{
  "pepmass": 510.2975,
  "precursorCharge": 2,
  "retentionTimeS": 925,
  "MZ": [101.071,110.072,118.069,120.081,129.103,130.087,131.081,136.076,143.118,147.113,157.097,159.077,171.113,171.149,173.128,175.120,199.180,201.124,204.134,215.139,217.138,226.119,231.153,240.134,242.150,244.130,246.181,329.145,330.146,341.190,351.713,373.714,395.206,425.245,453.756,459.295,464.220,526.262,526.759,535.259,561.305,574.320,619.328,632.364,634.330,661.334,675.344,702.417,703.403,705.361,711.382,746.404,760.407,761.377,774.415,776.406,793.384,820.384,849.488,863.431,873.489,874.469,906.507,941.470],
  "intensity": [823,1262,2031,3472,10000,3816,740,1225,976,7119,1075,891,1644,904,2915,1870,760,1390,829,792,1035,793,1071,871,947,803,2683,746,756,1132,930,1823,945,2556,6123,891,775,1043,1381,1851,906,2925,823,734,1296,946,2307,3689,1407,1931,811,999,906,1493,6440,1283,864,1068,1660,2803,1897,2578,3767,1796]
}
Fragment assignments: {"147.113": "y(1)", "246.181": "y(2)", "459.295": "y(4)", "574.320": "y(5)", "702.417": "y(6)", "351.713": "y(6)²⁺", "849.488": "y(7)", "425.245": "y(7)²⁺", "906.507": "y(8)", "453.756": "y(8)²⁺", "171.113": "b(2)", "561.305": "b(5)", "675.344": "b(6)", "774.415": "b(7)", "873.489": "b(8)", "129.103": "y(1)-H2O", "130.087": "y(1)-NH3", "143.118": "a(2)", "244.130": "int KD", "329.145": "int DNV", "120.081": "imm F"}
Proposed sequence: LGFKDNVVK
Chance of being right: 99%
PTMs: none | Molecular formula: C47H78N12O13 | Precursor mass error: -0.7 ppm | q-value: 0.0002 | Precursor neutral mass: 1018.580 Da

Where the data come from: The sample is from Vibrio cholerae O1 biovar El Tor str. N16961. Cells lysed by French Press, membranes pelleted by ultracentrifugation, SDS-PAGE gel cut into 10 bands, in-gel trypsin digestion, nanoLC-MS/MS on Orbitrap Fusion Lumos, data-dependent acquisition. Sample conditions: strain: N16961; material: membrane fraction; fraction: gel band 10. Enzymatic digestion was performed using trypsin. The peptides were measured on Orbitrap Fusion Lumos.